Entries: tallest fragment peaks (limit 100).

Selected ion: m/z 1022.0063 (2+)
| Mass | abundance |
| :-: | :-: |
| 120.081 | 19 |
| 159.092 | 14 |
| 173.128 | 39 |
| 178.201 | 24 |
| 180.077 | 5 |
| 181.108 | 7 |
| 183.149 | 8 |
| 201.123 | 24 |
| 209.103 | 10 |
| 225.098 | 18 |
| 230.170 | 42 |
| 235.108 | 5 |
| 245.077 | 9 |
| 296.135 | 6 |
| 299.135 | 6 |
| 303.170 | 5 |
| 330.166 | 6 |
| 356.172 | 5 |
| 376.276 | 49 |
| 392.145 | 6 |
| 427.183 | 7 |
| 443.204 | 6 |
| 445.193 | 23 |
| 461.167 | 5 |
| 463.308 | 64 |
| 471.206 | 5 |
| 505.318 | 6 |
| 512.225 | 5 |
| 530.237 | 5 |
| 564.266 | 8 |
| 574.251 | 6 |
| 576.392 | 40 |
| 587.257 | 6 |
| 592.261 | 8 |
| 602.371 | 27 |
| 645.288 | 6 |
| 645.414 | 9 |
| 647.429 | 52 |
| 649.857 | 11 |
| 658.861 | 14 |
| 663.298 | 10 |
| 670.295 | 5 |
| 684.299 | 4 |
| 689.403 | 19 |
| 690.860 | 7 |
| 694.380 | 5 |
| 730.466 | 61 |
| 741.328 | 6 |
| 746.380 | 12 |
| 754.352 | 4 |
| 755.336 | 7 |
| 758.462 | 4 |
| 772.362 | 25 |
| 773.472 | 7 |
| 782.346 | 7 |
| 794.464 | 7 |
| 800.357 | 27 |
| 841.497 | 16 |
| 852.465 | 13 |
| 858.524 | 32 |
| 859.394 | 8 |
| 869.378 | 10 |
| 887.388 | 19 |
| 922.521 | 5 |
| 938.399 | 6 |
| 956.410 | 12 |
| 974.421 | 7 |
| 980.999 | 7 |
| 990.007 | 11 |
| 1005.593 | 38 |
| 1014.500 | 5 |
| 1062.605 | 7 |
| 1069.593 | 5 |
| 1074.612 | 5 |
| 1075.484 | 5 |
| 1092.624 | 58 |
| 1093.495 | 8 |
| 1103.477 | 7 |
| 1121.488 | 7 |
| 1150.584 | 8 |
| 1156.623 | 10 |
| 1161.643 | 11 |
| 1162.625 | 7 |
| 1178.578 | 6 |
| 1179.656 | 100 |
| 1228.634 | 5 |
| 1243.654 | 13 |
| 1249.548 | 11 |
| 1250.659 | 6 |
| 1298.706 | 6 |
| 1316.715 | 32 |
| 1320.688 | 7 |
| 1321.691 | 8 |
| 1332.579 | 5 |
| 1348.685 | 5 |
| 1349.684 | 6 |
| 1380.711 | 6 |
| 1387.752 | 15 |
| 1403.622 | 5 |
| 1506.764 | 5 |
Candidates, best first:
1) SIEDFAHSSFQM(+15.99)ALSK(+229.16), probability 99%
Modifications: oxidation on M12 and a TMT 6/10/11-plex tag on K16; Calculated monoisotopic mass: 2041.9982 Da; Explained intensity: 71%; Bonds covered: 14 of 15; Precursor neutral mass: 2041.998 Da
Fragment annotation: 376.28: y1, 463.31: y2, 576.39: y3, 647.43: y4, 794.46: y5, 922.52: y6, 1069.59: y7, 1156.62: y8, 1243.65: y9, 1380.71: y10, 690.86: y10²⁺, 201.12: b2, 330.17: b3, 445.19: b4, 592.26: b5, 663.30: b6, 800.36: b7, 887.39: b8, 974.42: b9, 1121.49: b10, 1249.55: b11, 730.47: y5-CH4SO, 858.52: y6-CH4SO, 1005.59: y7-CH4SO, 1092.62: y8-CH4SO, 1179.66: y9-CH4SO, 1316.72: y10-CH4SO, 658.86: y10-CH4SO²⁺, 1387.75: y11-CH4SO, 427.18: b4-H2O, 574.25: b5-H2O, 645.29: b6-H2O, 782.35: b7-H2O, 869.38: b8-H2O, 956.41: b9-H2O, 1103.48: b10-H2O, 1332.58: b12-CH4SO, 1403.62: b13-CH4SO, 173.13: a2, 564.27: a5, 772.36: a7, 859.39: a8, 1093.50: a10, 990.01: precursor-CH4SO²⁺, 296.14: int. AHS, 356.17: int. FAH, 392.15: int. EDF, 443.20: int. FAHS, 120.08: immonium F, 230.17: whole tag

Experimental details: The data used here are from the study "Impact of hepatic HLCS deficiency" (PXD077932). organism=Mus musculus. Sample conditions: run type: fraction series; material: liver; genotype: Hlcs floxed; time: 24 h fasted; tmt mix: eGFP-injected control and iCre-injected Hlcs liver knockout; fraction: 3. Cleavage enzyme: trypsin. Spectra were acquired by HCD fragmentation; the instrument was Orbitrap Fusion Lumos.